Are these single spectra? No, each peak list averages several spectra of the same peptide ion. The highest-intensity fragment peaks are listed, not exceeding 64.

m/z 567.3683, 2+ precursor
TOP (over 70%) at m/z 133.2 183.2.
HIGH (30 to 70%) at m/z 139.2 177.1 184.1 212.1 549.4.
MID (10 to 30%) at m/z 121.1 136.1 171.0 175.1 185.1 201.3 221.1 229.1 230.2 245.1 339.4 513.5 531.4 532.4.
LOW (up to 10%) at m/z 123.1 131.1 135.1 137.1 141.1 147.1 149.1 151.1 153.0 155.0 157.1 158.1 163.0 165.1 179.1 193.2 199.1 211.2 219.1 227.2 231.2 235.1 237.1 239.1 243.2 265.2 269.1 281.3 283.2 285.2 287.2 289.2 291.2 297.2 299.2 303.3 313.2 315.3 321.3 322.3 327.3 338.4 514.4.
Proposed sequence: DIIKPKLPPL
Confidence in the match: low
Peaks accounted for:
a2+ 201.3
b2-H2O+ or y2-H2O+ 211.2
b2+ or y2+ 229.1

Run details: The sample was prepared from Zea mays. Tandem mass spectra were obtained by HCD. Fragment tolerance: 0.5 m/z.